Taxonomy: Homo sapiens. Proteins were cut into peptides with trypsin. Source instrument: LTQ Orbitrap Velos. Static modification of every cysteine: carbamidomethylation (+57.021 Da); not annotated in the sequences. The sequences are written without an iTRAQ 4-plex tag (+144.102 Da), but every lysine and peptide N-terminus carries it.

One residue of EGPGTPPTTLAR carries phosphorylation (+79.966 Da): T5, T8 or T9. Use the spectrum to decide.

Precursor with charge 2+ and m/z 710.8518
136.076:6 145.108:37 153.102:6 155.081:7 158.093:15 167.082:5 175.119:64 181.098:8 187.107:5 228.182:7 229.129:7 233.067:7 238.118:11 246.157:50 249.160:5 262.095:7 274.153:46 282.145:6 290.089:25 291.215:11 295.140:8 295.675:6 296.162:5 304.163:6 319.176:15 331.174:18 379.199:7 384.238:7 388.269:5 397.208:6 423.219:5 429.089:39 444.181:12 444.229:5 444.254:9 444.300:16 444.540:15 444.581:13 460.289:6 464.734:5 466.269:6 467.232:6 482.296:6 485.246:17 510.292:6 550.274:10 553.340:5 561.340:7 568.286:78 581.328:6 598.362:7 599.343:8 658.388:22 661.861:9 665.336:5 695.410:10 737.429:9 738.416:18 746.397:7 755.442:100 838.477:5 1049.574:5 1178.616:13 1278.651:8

The modification is located at T5, i.e. EGPGT[Phospho]PPTTLAR. It is T5, and not T8, that fits y5+ at 561.340, y6+ at 658.388 and y7+ at 755.442. Compatible with y5+ at 561.340, y6+ at 658.388 and y7+ at 755.442: T5. Not compatible: T9.

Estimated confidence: 99%
Matched peaks: 755.442 = y7+, 568.286 = b5-H3PO4+, 175.119 = y1+, 246.157 = y2+, 274.153 = b1+, 145.108 = intact tag, 658.388 = y6+, 738.416 = y7-NH3+, 331.174 = b2+, 485.246 = b4+, 158.093 = y1-NH3+, 737.429 = y7-H2O+, 661.861 = parent-H3PO4++, 155.081 = int. GP, 561.340 = y5+, 229.129 = y2-NH3+, 581.328 = int. PPTTLA, 467.232 = b4-H2O+, 460.289 = y4+, 397.208 = int. PPTT, 510.292 = int. PPTTL, 1049.574 = y11-H3PO4+, 838.477 = y8-H3PO4+, 665.336 = b6-H3PO4+, 296.162 = int. PPT